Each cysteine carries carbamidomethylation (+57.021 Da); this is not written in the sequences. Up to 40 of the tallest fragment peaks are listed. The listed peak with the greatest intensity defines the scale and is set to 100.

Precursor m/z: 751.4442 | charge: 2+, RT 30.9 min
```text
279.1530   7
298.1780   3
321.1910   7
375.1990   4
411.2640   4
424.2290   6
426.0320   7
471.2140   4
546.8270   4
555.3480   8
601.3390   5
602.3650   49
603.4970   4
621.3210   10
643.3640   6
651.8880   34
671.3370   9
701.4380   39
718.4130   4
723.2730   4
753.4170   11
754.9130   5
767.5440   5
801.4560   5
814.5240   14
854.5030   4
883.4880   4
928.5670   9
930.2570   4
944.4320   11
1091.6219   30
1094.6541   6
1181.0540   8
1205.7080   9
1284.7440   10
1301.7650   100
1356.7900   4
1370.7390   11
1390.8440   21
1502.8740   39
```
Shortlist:
* LSPIYNLVPVKMK | secure
Mods: none | Elemental formula: C71H120N16O17S | Calculated monoisotopic mass: 1500.8738 Da | Share of listed intensity explained: 53% | Protein match: Complement component C9 (C9, P02748) | Location: 473-485
Ions assigned:
```text
279.1530   7 = ?
298.1780   3 = b3
321.1910   7 = ?
375.1990   4 = ?
411.2640   4 = b4
424.2290   6 = ?
426.0320   7 = ?
471.2140   4 = ?
546.8270   4 = ?
555.3480   8 = ?
601.3390   5 = PIYNL internal
602.3650   49 = y5
603.4970   4 = ?
621.3210   10 = ?
643.3640   6 = ?
651.8880   34 = ?
671.3370   9 = b6-17
701.4380   39 = y6
718.4130   4 = ?
723.2730   4 = ?
753.4170   11 = ?
754.9130   5 = ?
767.5440   5 = ?
801.4560   5 = b7
814.5240   14 = y7
854.5030   4 = ?
883.4880   4 = b8-17
928.5670   9 = y8
930.2570   4 = ?
944.4320   11 = ?
1091.6219   30 = y9
1094.6541   6 = ?
1181.0540   8 = ?
1205.7080   9 = ?
1284.7440   10 = y11-17
1301.7650   100 = y11
1356.7900   4 = ?
1370.7390   11 = ?
1390.8440   21 = ?
1502.8740   39 = ?
```

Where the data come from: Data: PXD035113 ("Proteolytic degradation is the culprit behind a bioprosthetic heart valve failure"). Biological source: Homo sapiens. The digesting enzyme was trypsin. Instrument of acquisition: maXis.